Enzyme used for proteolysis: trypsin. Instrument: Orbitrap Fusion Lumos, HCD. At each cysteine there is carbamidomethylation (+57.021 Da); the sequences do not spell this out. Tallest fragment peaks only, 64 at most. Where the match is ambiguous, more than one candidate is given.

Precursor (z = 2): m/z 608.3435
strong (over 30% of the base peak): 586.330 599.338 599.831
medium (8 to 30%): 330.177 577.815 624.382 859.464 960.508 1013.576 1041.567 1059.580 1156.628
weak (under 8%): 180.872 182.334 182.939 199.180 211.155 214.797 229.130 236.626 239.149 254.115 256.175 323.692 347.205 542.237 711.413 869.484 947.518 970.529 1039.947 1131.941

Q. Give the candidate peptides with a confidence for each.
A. RVTPAVSSATAR
P(correct): 0.99

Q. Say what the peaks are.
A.
y(2)-NH3 229.130
b(2)-NH3 239.149
b(2) 256.175
y(3)-NH3 330.177
y(3) 347.205
precursor-H2O 2+ 599.338
precursor-NH3 2+ 599.831
b(6) 624.382
b(7) 711.413
y(9) 859.464
b(9) 869.484
y(10) 960.508
b(10) 970.529
a(11) 1013.576
b(11) 1041.567
y(11) 1059.580

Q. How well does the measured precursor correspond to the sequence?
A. From the calculated m/z, 608.3438, an error of -0.6 ppm follows.

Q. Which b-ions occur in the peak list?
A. b2, b6, b7, b9, b10 and b11.

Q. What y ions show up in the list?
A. y3, y9, y10 and y11.

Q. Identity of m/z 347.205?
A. m/z 347.205 is due to y(3), that is, the last 3 residues (TAR), charge 1+.